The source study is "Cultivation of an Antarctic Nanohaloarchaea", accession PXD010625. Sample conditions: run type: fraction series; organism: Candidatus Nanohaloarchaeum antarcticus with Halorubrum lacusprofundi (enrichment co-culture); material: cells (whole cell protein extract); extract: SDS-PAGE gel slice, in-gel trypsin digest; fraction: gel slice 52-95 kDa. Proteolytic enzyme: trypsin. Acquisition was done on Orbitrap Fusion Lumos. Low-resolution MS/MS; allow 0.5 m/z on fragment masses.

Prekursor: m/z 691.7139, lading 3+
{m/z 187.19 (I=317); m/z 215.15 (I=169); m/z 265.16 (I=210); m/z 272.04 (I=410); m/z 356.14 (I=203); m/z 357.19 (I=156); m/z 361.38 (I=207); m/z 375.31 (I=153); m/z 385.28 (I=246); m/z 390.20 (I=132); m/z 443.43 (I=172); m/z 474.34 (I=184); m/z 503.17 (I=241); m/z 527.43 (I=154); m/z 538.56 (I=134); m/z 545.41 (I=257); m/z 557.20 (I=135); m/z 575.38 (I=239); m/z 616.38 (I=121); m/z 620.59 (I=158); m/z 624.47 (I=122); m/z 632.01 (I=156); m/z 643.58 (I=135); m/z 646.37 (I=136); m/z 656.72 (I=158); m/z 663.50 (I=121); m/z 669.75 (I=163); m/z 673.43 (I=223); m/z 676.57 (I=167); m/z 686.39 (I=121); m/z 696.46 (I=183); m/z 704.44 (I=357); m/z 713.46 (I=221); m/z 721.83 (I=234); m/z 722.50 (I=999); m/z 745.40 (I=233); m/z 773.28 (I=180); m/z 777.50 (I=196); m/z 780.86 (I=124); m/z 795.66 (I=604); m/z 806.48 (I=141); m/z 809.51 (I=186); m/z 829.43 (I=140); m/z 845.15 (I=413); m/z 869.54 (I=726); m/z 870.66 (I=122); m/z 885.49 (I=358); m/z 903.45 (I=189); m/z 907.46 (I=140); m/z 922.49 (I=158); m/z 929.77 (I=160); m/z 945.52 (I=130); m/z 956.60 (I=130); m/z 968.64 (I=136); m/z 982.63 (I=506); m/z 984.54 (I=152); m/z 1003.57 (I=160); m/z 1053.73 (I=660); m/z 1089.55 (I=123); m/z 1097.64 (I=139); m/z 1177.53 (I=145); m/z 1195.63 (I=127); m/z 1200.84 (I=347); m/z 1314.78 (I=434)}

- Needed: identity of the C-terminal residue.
  Arginine, symbol R.

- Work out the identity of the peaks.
  187.19 (a2), 215.15 (b2), 272.04 (b3), 375.31 (y3), 385.28 (b4), 527.43 (y9^2), 620.59 (y16^3), 676.57 (b12^2), 704.44 (y6-18), 721.83 (y12^2), 722.50 (y6), 795.66 (y13^2), 845.15 (y14^2), 869.54 (y7), 870.66 (y7 isotope), 982.63 (y8), 1003.57 (b9-17), 1053.73 (y9), 1200.84 (y10), 1314.78 (y11)

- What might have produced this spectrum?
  {"DVGIVFQNFALFPHLTVR": "99%"}

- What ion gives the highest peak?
  m/z 722.50 represents y6, namely the last 6 residues (PHLTVR), charge 1+.

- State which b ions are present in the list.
  b2, b3, b4 and b12.

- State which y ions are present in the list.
  y3, y6, y7, y8, y9, y10, y11, y12, y13, y14 and y16.

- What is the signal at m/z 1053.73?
  m/z 1053.73: y9, the last 9 residues (ALFPHLTVR), charge 1+.